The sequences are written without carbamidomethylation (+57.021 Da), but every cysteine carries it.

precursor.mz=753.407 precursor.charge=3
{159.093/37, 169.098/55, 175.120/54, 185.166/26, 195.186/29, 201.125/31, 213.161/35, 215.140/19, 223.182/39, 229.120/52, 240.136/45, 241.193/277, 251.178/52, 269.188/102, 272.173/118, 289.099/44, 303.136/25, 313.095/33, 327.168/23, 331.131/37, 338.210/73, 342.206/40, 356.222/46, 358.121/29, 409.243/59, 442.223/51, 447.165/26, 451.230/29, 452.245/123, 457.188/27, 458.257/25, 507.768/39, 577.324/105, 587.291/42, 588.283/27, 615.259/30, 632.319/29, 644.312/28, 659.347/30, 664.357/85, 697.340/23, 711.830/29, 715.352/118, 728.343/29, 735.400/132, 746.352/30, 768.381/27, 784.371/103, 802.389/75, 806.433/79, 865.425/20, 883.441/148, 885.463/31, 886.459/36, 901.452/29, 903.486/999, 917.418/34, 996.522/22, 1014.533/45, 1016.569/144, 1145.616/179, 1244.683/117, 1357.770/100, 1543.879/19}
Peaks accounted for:
175.120 → y1
272.173 → y2
577.324 → y5
664.357 → y6
735.400 → y7
806.433 → y8
903.486 → y9
452.245 → y9++
1016.569 → y10
1145.616 → y11
1244.683 → y12
1357.770 → y13
1543.879 → y15
269.188 → b2
356.222 → b3
587.291 → b5
644.312 → b6
715.352 → b7
802.389 → b8
901.452 → b9
1014.533 → b10
886.459 → y9-NH3
251.178 → b2-H2O
338.210 → b3-H2O
409.243 → b4-H2O
697.340 → b7-H2O
784.371 → b8-H2O
883.441 → b9-H2O
996.522 → b10-H2O
241.193 → a2
169.098 → internal PA
185.166 → internal VL-CO
201.125 → internal LS
213.161 → internal VL
229.120 → internal VE
240.136 → internal PAA
289.099 → internal ACG
327.168 → internal PAAS
342.206 → internal LVE
Hits:
* [+42.0106]-LLSACGASVLVELPAASPAHPR (prob. 0.85)
PTMs: acetylation on the N-terminus | Calculated monoisotopic mass: 2257.1889 Da | Backbone bonds with an ion: 17 of 21 | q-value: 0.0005

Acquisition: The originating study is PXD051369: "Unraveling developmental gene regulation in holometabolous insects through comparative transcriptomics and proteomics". The specimen is from Bombyx mori. Conditions of this sample: material: whole animal; time: egg, freshly laid (white); stage: egg. Proteins were digested with trypsin. Data were collected with HCD fragmentation on Orbitrap Exploris 480.